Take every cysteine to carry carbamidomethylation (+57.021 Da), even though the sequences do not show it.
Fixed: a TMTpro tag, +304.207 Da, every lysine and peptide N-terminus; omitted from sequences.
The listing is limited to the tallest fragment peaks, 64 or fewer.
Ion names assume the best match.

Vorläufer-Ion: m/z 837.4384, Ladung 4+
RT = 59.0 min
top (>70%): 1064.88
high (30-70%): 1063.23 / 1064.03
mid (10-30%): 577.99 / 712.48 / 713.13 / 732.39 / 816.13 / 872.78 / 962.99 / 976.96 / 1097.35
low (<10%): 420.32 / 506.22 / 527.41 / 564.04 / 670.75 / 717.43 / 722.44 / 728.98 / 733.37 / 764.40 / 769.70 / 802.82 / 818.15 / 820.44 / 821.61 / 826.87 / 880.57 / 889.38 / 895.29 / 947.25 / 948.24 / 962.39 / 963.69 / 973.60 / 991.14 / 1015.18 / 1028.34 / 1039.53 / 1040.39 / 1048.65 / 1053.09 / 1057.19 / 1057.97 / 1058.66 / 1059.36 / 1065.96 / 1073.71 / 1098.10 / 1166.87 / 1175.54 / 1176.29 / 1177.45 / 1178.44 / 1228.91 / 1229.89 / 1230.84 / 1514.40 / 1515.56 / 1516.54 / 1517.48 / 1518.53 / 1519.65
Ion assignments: y4 at 506.22, y6 +PE at 732.39, y13++ at 962.99, y15++ +GD at 1048.65, y16++ +P at 1097.35, y21+++ at 976.96, b1 +D at 420.32, b5++ at 527.41, b6++ +T at 577.99, b9++ +PGD at 712.48, b16+++ at 872.78, y6 13C at 733.37
Interpretation: DSGGKTPGDFSYAYQKPEETTR (99%)
Mods: only the fixed ones
Calculated mass: 3345.7299 Da
Share of listed intensity explained: 23%
Bond coverage: 7 of 21
From protein: Microtubule-associated protein 1B (MAP1B, P46821)
Organism: Homo sapiens
Observed mass: 3345.724 Da
Residues the ladder does not order: S2-K5, G8-D9, F10-K16, P17-E18, E19-R22

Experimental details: The sample analysed here came from Homo sapiens. Sample details: strain: HEK293T; material: cell lysate, soluble fraction after heating; treatment: thermal gradient 42-62 °C (PISA); fraction: 3. For digestion, trypsin was used. The mass spectrometer used was Orbitrap Eclipse, with CID as the fragmentation method. Low-resolution MS/MS; allow 0.5 m/z on fragment masses.